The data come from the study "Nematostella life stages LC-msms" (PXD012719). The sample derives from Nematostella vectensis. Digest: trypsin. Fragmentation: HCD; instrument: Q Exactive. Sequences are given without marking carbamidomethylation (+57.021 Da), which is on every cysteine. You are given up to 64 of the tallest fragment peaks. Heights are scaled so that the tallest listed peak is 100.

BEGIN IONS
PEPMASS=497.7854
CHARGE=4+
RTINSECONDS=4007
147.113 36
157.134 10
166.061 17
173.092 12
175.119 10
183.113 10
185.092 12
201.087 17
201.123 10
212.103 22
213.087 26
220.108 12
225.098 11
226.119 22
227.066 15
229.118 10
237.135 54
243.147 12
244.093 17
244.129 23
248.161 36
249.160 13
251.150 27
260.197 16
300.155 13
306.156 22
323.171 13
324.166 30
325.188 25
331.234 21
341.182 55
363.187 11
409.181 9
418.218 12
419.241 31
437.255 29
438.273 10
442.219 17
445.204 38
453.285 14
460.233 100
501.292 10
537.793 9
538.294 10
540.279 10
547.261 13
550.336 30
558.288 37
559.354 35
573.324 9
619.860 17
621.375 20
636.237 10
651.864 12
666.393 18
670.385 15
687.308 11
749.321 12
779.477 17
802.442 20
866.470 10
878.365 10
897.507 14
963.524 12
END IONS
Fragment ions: 173.092 [y3-H2O(2+)]; 237.135 [b2]; 244.093 [int. EGG]; 248.161 [y2]; 306.156 [b3-H2O]; 324.166 [b3]; 325.188 [int. PNI]; 341.182 [int. PDK]; 363.187 [y3]; 419.241 [b4-H2O]; 437.255 [b4]; 438.273 [int. PNII]; 453.285 [int. KPNI]; 460.233 [y4]; 537.793 [b11-NH3(2+)]; 538.294 [b11-NH3(2+) M+1]; 550.336 [b5]; 573.324 [y5]; 619.860 [y12(2+)]; 621.375 [b6]; 651.864 [b13(2+)]; 897.507 [y8]; 963.524 [b10]
Proposed sequence: VHSIIAEGGVKPNIIPDKT
P(correct): 0.99
Modified residues: none | Theoretical neutral mass: 1987.1102 Da | Error: +1.1 ppm | Cleavages seen: 13 of 18 | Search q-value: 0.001 | Protein match: Peptidase M20 domain-containing protein 2 (NEMVEDRAFT_v1g132910, A7SUT4) | Residues: 221-239 | Precursor neutral mass: 1987.112 Da | Specificity: one end was not made by the enzyme